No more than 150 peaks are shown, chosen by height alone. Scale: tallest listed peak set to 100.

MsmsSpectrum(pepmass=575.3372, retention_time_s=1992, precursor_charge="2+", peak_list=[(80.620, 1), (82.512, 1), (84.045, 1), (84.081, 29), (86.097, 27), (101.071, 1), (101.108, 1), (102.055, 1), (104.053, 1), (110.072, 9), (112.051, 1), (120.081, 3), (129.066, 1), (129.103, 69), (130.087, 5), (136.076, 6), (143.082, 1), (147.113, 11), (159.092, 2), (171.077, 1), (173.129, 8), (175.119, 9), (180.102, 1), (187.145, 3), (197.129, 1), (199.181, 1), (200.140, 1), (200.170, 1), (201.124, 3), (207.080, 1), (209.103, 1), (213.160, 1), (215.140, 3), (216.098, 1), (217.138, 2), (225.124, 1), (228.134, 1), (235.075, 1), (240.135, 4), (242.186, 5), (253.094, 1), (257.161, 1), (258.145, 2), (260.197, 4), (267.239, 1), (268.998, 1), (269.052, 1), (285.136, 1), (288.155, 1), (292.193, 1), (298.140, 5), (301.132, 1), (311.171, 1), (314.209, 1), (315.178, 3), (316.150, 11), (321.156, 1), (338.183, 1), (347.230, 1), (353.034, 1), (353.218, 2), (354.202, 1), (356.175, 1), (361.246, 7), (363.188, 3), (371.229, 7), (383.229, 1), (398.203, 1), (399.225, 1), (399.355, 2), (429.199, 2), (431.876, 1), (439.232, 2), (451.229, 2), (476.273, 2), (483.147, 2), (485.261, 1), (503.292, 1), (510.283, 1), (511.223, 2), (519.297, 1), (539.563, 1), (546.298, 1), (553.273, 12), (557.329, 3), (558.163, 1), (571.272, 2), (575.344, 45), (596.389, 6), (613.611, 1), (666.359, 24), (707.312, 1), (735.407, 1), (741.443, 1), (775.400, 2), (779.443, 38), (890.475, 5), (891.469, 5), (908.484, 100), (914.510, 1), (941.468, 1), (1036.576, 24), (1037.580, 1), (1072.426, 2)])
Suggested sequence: IKELLNTYR [about even]; or LKEILNTYR [about even]
I/L variants: identical fragment masses.
Peak assignments (best match): 175.119 = y_1, 338.183 = y_2, 439.232 = y_3, 553.273 = y_4, 666.359 = y_5, 779.443 = y_6, 908.484 = y_7, 1036.576 = y_8, 242.186 = b_2, 371.229 = b_3, 321.156 = y_2-NH3, 890.475 = y_7-H2O, 510.283 = y_8-NH3++, 353.218 = b_3-H2O, 354.202 = b_3-NH3, 200.140 = int(LN-CO), 216.098 = int(NT), 228.134 = int(LN), 240.135 = int(KE-H2O), 258.145 = int(KE), 84.045 = immonium E-H2O, 84.081 = immonium K-NH3, 86.097 = immonium L/I, 101.108 = immonium K, 102.055 = immonium E, 136.076 = immonium Y, 1037.580 = y_8 isotope

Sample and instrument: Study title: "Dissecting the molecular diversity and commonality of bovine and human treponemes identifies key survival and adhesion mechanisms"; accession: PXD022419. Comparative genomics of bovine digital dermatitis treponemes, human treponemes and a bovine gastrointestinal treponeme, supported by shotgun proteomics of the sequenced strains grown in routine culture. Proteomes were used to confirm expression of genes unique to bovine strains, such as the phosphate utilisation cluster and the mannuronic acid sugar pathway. Experimental condition: organism: Treponema phagedenis; material: cell pellet. The peptides result from digestion with trypsin. Mass spectrometer used: Q Exactive.